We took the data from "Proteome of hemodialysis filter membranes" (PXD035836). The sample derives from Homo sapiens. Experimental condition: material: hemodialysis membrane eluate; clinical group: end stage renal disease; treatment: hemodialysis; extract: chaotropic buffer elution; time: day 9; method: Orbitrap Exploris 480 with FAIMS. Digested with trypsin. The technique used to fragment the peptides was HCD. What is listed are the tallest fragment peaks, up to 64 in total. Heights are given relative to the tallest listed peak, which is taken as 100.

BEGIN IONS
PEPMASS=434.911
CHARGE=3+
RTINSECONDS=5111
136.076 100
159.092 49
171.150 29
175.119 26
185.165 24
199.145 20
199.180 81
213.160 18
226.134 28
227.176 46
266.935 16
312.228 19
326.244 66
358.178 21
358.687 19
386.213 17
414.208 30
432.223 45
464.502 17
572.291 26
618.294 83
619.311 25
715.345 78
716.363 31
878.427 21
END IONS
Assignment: LLVVYPWT(fo)QR (confidence 90%)
Modified residues: formylation on T8
Share of listed intensity explained: 81%
Backbone bonds with an ion: 7 of 9
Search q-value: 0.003
Measured neutral mass: 1301.711 Da
Explained peaks: 136.08 [immonium Y]; 618.29 [y4]; 199.18 [a2]; 715.35 [y5]; 326.24 [b3]; 159.09 [immonium W]; 227.18 [b2]; 432.22 [y3]; 414.21 [y3-H2O]; 171.15 [int VV-CO]; 175.12 [y1]; 185.17 [int LV-CO]; 878.43 [y6]; 358.18 [y5++]; 199.15 [int VV]; 312.23 [int LVV]; 213.16 [int LV]